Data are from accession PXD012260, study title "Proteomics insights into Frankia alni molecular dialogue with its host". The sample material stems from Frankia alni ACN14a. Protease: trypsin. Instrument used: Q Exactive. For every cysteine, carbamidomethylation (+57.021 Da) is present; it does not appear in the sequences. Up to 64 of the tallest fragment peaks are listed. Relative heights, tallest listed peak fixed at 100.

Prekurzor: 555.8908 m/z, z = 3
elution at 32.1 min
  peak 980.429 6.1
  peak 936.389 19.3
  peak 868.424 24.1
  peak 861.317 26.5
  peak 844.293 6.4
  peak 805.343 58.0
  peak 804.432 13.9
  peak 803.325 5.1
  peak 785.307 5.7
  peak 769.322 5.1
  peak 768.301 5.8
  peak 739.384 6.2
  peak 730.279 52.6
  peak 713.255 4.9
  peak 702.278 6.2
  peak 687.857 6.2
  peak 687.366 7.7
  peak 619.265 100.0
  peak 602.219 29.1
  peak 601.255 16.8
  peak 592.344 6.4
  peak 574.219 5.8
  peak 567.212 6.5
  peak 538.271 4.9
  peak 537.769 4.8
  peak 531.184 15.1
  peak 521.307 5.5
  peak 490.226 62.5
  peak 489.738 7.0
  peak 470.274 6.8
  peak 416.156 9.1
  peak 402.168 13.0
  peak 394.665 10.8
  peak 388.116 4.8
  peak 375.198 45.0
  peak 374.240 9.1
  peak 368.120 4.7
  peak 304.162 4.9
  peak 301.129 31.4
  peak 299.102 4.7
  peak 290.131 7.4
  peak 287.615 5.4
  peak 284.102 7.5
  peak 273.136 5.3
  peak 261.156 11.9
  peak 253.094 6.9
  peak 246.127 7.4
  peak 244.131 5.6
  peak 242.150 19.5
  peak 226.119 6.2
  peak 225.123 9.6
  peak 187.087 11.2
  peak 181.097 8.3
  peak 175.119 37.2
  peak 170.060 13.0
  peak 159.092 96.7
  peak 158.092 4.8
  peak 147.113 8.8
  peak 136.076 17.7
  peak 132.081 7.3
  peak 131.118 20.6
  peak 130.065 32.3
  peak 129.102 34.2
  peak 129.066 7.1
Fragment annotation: imm. Y (136.076) | y1-NH3 (158.092) | imm. W (159.092) | y1 (175.119) | internal-HD (253.094) | a2 (273.136) | b2 (301.129) | y2 (304.162) | internal-HDD (368.120) | y3 (375.198) | y6-NH3 2+ (394.665) | b3 (416.156) | y4 (490.226) | b4 (531.184) | y5-H2O (601.255) | b5 (602.219) | y5 (619.265) | b6-NH3 (713.255) | b6 (730.279) | y6 (805.343) | b7-NH3 (844.293) | b7 (861.317) | y7 (936.389)
Potential peptides:
#1 YHDDAQMWEDAER | 99%
Bonds covered: 11 of 12
Protein: Threonine--tRNA ligase (thrS, Q0RTX6)
Residues: 452-464
Protein's organism: Frankia alni
Measured neutral mass: 1664.651 Da